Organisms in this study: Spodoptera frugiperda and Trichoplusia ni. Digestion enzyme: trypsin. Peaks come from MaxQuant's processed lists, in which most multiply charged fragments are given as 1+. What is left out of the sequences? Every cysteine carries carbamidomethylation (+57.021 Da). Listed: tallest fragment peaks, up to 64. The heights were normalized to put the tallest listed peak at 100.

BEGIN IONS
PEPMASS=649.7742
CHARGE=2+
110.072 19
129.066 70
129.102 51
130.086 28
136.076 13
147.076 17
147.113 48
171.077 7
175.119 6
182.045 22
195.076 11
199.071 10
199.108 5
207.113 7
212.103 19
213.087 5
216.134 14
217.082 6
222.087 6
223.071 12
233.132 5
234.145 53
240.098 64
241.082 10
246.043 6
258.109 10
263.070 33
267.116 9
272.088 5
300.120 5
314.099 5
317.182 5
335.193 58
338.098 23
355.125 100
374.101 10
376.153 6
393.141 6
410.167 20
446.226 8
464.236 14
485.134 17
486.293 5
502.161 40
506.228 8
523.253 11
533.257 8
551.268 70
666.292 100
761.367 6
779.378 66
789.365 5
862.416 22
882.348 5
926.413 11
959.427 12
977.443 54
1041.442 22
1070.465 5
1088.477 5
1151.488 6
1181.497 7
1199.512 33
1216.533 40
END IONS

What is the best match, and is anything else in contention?
EQDM[Oxidation]LDSETSK
Estimated probability: 99%

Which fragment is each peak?
355.125 = b3-H2O | 666.292 = y6 | 551.268 = y5 | 779.378 = y7 | 240.098 = b2-H2O | 335.193 = y3 | 977.443 = y9-CH4SO | 234.145 = y2 | 129.102 = y1-H2O | 147.113 = y1 | 502.161 = b4-H2O | 263.070 = internal DM[Oxidation] | 130.086 = y1-NH3 | 862.416 = y8-CH4SO | 1041.442 = y9 | 464.236 = y4 | 216.134 = y2-H2O | 926.413 = y8 | 199.071 = internal SE-H2O | 258.109 = b2 | 241.082 = b2-NH3 | 446.226 = y4-H2O | 533.257 = y5-H2O | 761.367 = y7-H2O | 376.153 = internal DM[Oxidation]L | 217.082 = internal SE | 1151.488 = y10-H2O | 317.182 = y3-H2O

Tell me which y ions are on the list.
y1, y2, y3, y4, y5, y6, y7, y8 and y9.

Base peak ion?
m/z 355.125 is assigned as b3-H2O, that is, the first 3 residues (EQD), charge 1+ after loss of water.

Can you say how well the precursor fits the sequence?
m/z (calc) = 649.7745; error = -0.4 ppm.